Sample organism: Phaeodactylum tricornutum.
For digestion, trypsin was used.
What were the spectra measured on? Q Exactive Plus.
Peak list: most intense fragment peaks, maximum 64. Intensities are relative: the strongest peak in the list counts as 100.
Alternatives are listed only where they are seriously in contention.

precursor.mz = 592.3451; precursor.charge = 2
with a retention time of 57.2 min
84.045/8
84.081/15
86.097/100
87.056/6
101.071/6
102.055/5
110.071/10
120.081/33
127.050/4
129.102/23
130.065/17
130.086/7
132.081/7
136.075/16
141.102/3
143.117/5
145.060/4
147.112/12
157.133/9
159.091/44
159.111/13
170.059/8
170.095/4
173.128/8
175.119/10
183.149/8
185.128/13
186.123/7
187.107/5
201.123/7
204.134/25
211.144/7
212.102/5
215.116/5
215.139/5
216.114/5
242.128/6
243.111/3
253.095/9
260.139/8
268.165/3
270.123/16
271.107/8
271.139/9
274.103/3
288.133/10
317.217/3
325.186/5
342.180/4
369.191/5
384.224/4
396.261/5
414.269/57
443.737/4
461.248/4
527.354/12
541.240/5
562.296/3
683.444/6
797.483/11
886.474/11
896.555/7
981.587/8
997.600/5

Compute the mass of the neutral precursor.
The value is 1182.676 Da, the product of (m/z − 1.00728) and 2.

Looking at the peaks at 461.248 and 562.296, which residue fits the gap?
Between the peaks lies a gap of 101.048, matching threonine (T), for which the residue mass is 101.048.

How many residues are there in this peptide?
It has 10 residues.

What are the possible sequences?
LAIPNLTWQK
Certainty: confident
Alternatives: n/a

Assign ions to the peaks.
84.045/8 imm Q-NH3
84.081/15 imm K-NH3
86.097/100 imm L/I
87.056/6 imm N
101.071/6 imm Q
102.055/5 unknown
110.071/10 unknown
120.081/33 unknown
127.050/4 unknown
129.102/23 y1-H2O+
130.065/17 unknown
130.086/7 y1-NH3+
132.081/7 unknown
136.075/16 unknown
141.102/3 unknown
143.117/5 unknown
145.060/4 unknown
147.112/12 y1+
157.133/9 a2+
159.091/44 imm W
159.111/13 unknown
170.059/8 unknown
170.095/4 unknown
173.128/8 unknown
175.119/10 unknown
183.149/8 unknown
185.128/13 b2+
186.123/7 unknown
187.107/5 unknown
201.123/7 unknown
204.134/25 unknown
211.144/7 unknown
212.102/5 unknown
215.116/5 unknown
215.139/5 unknown
216.114/5 unknown
242.128/6 unknown
243.111/3 unknown
253.095/9 unknown
260.139/8 unknown
268.165/3 unknown
270.123/16 unknown
271.107/8 unknown
271.139/9 unknown
274.103/3 unknown
288.133/10 unknown
317.217/3 unknown
325.186/5 int IPN
342.180/4 unknown
369.191/5 unknown
384.224/4 unknown
396.261/5 unknown
414.269/57 unknown
443.737/4 y7++
461.248/4 y3+
527.354/12 unknown
541.240/5 unknown
562.296/3 y4+
683.444/6 unknown
797.483/11 unknown
886.474/11 y7+
896.555/7 unknown
981.587/8 unknown
997.600/5 unknown

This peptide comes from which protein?
Endonuclease/exonuclease/phosphatase domain-containing protein (PTTT1_LOCUS54426, A0A8J9XAM2), residues 471 to 480.

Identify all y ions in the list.
y1, y3, y4 and y7.

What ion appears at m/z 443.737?
The peak at m/z 443.737 is y7++: the last 7 residues (PNLTWQK), charge 2+.